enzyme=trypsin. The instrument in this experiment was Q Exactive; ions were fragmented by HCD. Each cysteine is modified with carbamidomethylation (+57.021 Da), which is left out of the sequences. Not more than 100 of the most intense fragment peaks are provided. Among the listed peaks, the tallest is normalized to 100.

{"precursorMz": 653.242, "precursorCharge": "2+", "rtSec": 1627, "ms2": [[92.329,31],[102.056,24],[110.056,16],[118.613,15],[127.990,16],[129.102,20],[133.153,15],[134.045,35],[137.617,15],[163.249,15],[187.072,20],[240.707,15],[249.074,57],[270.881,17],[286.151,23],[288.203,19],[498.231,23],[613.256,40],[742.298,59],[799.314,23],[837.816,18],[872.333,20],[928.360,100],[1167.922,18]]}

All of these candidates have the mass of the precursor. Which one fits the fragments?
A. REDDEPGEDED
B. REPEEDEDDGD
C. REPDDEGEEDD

It's C: REPDDEGEEDD.

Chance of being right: 99%
Fragment annotation:
m/z 928.36: b_8
m/z 742.30: b_6
m/z 249.07: y_2
m/z 613.26: b_5
m/z 134.05: y_1
m/z 102.06: imm(E)
m/z 498.23: b_4
m/z 286.15: b_2
m/z 799.31: b_7
m/z 187.07: internal EG